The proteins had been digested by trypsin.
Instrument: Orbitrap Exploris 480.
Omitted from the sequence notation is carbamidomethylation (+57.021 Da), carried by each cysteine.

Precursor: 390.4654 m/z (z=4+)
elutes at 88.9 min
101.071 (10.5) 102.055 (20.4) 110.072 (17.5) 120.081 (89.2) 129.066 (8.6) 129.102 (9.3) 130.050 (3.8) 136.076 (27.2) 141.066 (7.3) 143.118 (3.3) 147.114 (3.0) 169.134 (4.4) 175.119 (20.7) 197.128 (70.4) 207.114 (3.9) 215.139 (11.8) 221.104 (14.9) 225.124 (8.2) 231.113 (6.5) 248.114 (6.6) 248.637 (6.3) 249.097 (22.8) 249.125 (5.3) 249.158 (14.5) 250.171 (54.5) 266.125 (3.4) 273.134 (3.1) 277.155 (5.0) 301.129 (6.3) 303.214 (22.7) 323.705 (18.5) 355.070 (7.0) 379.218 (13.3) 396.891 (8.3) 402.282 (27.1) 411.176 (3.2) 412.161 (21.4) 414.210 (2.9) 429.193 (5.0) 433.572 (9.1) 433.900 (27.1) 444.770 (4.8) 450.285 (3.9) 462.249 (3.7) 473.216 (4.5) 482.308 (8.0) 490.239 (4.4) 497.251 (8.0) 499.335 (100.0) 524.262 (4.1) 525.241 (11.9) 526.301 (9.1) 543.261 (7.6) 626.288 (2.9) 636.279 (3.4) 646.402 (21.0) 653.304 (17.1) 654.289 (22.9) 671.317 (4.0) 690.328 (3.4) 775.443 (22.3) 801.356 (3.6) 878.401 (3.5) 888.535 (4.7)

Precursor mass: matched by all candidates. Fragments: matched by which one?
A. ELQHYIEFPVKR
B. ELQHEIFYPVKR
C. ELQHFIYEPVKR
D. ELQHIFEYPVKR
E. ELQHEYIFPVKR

ELQHYIEFPVKR, choice A. In terms of matched b and y ions, the counts are 14 for A, 8 for B, 8 for C, 8 for D and 10 for E.

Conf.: 0.99
Annotated peaks: 101.071 imm(Q), 102.055 a(1), 110.072 imm(H), 120.081 imm(F), 136.076 imm(Y), 169.134 internal PV-CO, 175.119 y(1), 197.128 internal PV, 215.139 a(2), 225.124 b(2)-H2O, 249.158 internal YI-CO, 250.171 y(4) 2+, 266.125 internal QH, 273.134 internal HY-CO, 277.155 internal YI, 301.129 internal HY, 303.214 y(2), 323.705 y(5) 2+, 379.218 y(6)-H2O 2+, 396.891 y(9) 3+, 402.282 y(3), 444.770 y(7) 2+, 462.249 b(11) 3+, 482.308 y(4)-NH3, 490.239 b(4)-H2O, 499.335 y(4), 526.301 y(8) 2+, 646.402 y(5), 653.304 b(5)-H2O, 654.289 b(5)-NH3, 671.317 b(5), 775.443 y(6), 888.535 y(7)